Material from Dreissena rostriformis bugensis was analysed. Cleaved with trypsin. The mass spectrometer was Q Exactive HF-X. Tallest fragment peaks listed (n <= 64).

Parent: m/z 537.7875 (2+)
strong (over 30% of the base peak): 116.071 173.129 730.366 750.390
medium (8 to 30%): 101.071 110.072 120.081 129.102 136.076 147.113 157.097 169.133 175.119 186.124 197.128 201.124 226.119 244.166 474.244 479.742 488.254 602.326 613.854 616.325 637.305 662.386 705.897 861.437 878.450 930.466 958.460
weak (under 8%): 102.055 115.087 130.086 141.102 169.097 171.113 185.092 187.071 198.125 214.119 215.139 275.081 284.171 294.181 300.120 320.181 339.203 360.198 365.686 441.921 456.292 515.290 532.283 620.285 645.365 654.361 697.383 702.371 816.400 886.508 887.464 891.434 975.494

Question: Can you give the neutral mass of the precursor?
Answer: The neutral mass is 1073.560 Da, from (m/z − 1.00728) × 2.

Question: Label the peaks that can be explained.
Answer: immonium Q (101.071); immonium Y (136.076); a2 (169.133); y1 (175.119); b2 (197.128); internal PQL (339.203); y3 (360.198); y4 (474.244); y8-NH3++ (479.742); y8++ (488.254); y5-NH3 (620.285); y5 (637.305); y6 (750.390); y7 (878.450); y8 (975.494)

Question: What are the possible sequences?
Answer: VPQLYNANR 99%